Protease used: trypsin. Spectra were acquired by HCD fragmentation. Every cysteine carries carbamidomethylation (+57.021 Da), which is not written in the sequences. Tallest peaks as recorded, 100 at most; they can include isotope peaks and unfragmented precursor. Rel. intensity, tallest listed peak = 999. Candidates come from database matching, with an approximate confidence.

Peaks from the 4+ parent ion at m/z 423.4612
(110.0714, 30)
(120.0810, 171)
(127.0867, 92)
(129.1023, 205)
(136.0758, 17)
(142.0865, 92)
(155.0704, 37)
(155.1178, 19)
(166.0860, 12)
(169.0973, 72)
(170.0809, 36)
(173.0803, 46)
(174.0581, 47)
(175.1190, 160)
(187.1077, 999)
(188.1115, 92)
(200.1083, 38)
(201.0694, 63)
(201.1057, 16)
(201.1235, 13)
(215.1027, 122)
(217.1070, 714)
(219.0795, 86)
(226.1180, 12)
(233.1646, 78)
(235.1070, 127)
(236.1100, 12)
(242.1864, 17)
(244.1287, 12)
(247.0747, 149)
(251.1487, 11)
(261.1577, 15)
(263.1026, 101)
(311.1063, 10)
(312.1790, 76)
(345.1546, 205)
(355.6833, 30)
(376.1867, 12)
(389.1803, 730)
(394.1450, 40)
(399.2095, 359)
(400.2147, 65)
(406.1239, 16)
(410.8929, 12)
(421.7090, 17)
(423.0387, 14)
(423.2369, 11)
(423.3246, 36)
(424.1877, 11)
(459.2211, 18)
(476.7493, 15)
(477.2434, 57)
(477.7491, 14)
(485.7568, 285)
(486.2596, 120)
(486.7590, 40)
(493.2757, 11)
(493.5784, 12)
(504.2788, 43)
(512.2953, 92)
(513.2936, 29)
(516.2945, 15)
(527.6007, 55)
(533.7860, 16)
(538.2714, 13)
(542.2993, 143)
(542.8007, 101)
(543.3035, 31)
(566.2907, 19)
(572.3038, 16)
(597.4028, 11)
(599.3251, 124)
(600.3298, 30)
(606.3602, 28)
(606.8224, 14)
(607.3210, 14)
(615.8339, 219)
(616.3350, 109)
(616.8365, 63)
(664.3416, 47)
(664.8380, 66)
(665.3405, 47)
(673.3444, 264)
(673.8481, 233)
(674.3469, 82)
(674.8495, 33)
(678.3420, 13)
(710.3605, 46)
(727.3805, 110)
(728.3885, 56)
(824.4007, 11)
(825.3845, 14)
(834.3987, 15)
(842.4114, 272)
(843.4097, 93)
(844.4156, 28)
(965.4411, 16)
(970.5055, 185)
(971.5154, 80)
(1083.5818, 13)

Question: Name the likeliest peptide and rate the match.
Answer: DVMDFIKDQSLSHR
ID confidence: 99%
Other contenders: nothing close

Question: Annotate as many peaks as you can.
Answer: a2 = 187.1077, y3 = 399.2095, y8²⁺ = 485.7568, y7 = 842.4114, y11²⁺ = 673.3444, y11²⁺ iso1 = 673.8481, y10²⁺ = 615.8339, y8 = 970.5055, imm. F = 120.0810, y1 = 175.1190, MD internal = 247.0747, y9²⁺ = 542.2993, DF-CO internal = 235.1070, y5 = 599.3251, b2 = 215.1027, y8²⁺ iso1 = 486.2596, y6 = 727.3805, y10²⁺ iso1 = 616.3350, DF internal = 263.1026, y9²⁺ iso1 = 542.8007, y7 iso1 = 843.4097, a2 iso1 = 188.1115, y4 = 512.2953, MD-CO internal = 219.0795, y11²⁺ iso2 = 674.3469, y8 iso1 = 971.5154, FI-CO internal = 233.1646, y2 = 312.1790, y11-NH3²⁺ = 664.8380, y3 iso1 = 400.2147, y10²⁺ iso2 = 616.8365, y8-NH3²⁺ = 477.2434, y6 iso1 = 728.3885, y11-NH3²⁺ iso1 = 665.3405, y11-H2O²⁺ = 664.3416, y6-NH3 = 710.3605, DFIK internal = 504.2788, y8²⁺ iso2 = 486.7590, MDF internal = 394.1450, y3²⁺ = 200.1083, y11²⁺ iso3 = 674.8495, y9²⁺ iso2 = 543.3035, y5 iso1 = 600.3298, y6-NH3²⁺ = 355.6833, imm. H = 110.0714, y7 iso2 = 844.4156, KDQS internal = 459.2211, y7²⁺ = 421.7090, IK internal = 242.1864, y9-NH3²⁺ = 533.7860, FI internal = 261.1577, y8-H2O²⁺ = 476.7493, y7-NH3 = 825.3845, y8-NH3²⁺ iso1 = 477.7491, y10-NH3²⁺ = 607.3210, y10-H2O²⁺ = 606.8224, SL internal = 201.1235, y9 = 1083.5818, KD internal = 244.1287, DF-CO internal iso1 = 236.1100, DFI internal = 376.1867, y10³⁺ = 410.8929, y7-H2O = 824.4007

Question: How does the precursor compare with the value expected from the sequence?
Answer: Since the calculated m/z is 423.4609, the error works out to +0.7 ppm.